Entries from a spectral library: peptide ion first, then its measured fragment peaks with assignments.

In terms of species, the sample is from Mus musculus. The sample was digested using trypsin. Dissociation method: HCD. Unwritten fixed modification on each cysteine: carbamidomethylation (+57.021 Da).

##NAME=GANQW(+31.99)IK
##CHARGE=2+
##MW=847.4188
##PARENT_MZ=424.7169
#m/z	Relative	Annotation
101.0714	999	a2
110.0718	195
112.0509	630
120.0811	178
129.0660	550	b2
129.1024	415	y1-18
130.0864	296	y1-17
136.0619	992
136.0757	556
143.1180	276
146.0600	139
147.1129	611	y1
173.0710	236
175.1190	317
210.3927	88
210.4005	529
210.4088	151
211.3821	148
211.3874	223
211.3927	229
211.3978	115
243.1086	185	b3
249.1235	188
260.1355	95
260.1969	265	y2
303.9797	228
312.0493	168
339.1670	121
343.1684	112
401.2146	330
444.1514	111
461.1783	249	internal-NQW(+31.99)
461.2402	225	y3-17
478.2658	152	y3
589.2968	229	y4-17
596.3256	127
606.3249	184	y4
677.3256	291
703.3406	290	y5-17
720.3671	556	y5
Estimated probability: 90%

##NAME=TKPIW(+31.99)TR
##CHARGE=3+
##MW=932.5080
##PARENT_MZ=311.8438
#m/z	Relative	Annotation
110.0718	132
115.0870	196
120.0812	852
129.1026	999
134.0815	98
136.0758	169
143.1181	182
146.0602	320
147.1129	216
148.0396	113
158.0926	91	y1-17
174.0552	467
175.1192	632	y1
183.1495	467
197.6445	161
202.0502	140
206.6499	228
207.1133	146
211.1442	197
211.3593	141
211.3658	434
215.0852	137
219.1495	100
221.1289	112
228.1707	355
230.1030	122
230.1502	102	b2
274.1879	118
276.1668	838	y2
303.9793	149
352.6902	252	y5^2
375.2359	92
389.2144	114
416.7368	149	y6^2
426.2206	102
477.2089	237	y3-17
494.2360	479	y3
607.3206	359	y4
688.4000	136
704.3733	636	y5
Estimated probability: 90%

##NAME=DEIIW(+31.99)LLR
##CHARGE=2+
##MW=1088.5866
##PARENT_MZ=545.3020
#m/z	Relative	Annotation
102.0555	69	immonium E
103.0760	43
111.0446	99
113.0603	44
120.0812	44
131.0706	63
133.0862	999
136.0621	66
137.0600	61
147.1019	43
151.0968	33
155.0706	100
175.0969	51
175.1193	236	y1
177.1124	206
181.0611	171
195.1231	52
199.0717	91
199.0968	41
199.1808	119	internal-II-28
217.0823	615	a2
227.1757	45	internal-II
239.1490	47
243.1230	47
245.0772	827	b2
283.1750	38
287.1491	42
288.2033	86	y2
303.9784	62
312.1548	32
330.1663	33	a3
331.1762	34
332.1609	61	internal-IW(+31.99)
358.1610	110	b3
401.2879	119	y3
445.2449	78	internal-IIW(+31.99)
602.3307	253	y4-17
619.3572	535	y4
732.4416	919	y5
845.5259	544	y6
Estimated probability: 90%

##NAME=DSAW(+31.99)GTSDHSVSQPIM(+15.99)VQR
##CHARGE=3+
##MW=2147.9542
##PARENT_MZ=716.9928
#m/z	Relative	Annotation
101.0715	138	immonium Q
112.0510	169
120.0812	131
129.1026	117
136.0620	693
136.0760	106
141.0913	196
152.0569	166
174.0552	190
175.0715	380	a2
175.1193	184	y1
183.1495	137
185.0560	351	b2-18
203.0666	303	b2
256.0931	390	b3-18
303.9763	349
312.0493	112
330.0603	111
348.2143	108	y6-64^2
380.2126	307	y6^2
485.2836	97	y4-64
549.2814	176	y4
594.3734	125
695.4205	589	y6-64
759.4191	999	y6
797.4028	149	y15-64^2
800.8900	101	y14^2
820.8937	97	y15-17^2
829.4031	351	y15^2
844.3798	81
855.9637	98
910.5103	127	y8-64
929.9247	103	y16-17^2
938.4340	87	y16^2
942.4574	83
948.5255	87
965.4489	92	y17-17^2
973.9539	103	y17^2
974.5089	230	y8
1160.6116	92	y10
Estimated probability: 90%